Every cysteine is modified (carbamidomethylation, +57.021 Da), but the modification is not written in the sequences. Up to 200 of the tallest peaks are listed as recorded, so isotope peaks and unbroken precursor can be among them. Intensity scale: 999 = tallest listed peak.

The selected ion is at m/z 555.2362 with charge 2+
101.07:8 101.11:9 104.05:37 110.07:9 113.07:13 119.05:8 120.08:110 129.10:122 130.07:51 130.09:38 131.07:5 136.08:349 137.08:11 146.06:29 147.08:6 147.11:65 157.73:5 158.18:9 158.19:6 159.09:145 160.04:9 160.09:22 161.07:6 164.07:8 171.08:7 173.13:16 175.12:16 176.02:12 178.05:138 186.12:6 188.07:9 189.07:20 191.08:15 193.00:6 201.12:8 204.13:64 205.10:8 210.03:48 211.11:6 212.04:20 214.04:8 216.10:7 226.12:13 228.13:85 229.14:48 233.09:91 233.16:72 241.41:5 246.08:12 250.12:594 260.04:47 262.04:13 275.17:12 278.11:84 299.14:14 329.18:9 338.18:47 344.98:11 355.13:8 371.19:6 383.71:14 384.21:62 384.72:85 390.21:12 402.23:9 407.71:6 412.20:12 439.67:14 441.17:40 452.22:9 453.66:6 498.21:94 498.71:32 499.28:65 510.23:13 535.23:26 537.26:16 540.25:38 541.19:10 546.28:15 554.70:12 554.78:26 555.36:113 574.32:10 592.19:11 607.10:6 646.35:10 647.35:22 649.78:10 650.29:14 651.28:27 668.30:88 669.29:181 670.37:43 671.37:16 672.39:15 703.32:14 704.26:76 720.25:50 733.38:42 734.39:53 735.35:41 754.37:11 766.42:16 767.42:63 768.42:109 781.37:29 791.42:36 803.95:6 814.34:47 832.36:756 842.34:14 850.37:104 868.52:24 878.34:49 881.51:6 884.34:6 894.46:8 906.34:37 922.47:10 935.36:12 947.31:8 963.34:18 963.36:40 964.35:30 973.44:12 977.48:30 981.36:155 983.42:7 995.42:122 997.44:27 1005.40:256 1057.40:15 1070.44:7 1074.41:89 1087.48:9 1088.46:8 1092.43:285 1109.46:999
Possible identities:
1) NYYEQWGK + a sodium ion in place of a proton (+21.982 Da) (site open), 0.90
Source protein: Heterogeneous nuclear ribonucleoproteins A2/B1 (HNRNPA2B1, P22626)
Organism: Homo sapiens
Measured neutral mass: 1108.458 Da
Ions assigned: imm. Q 101.07 | imm. K 101.11 | y1-H2O 129.10 | y1-NH3 130.09 | imm. Y 136.08 | imm. Y M+1 137.08 | y1 147.11 | imm. W 159.09 | imm. W M+1 160.09 | y2-H2O 186.12 | y2 204.13 | a2 250.12 | b2 278.11 | y3 390.21 | b3 441.17 | y7++ 498.21 | b4 592.19 | y5-H2O 651.28 | y5 669.29 | b5 720.25 | y6-H2O 814.34 | y6 832.36 | a6 878.34 | b6 906.34 | a7 935.36 | b7 963.36 | y7 995.42 | p 1109.46

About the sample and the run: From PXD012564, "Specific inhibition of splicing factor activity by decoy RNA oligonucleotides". The sample derives from Homo sapiens. The sample: strain: HEK293; material: nuclear extract; extract: biotinylated RNA oligonucleotide pull-down. The proteins underwent trypsin digestion. Instrument | Q Exactive. Processing: isotope clusters collapsed and converted to charge 1; other peaks left as measured.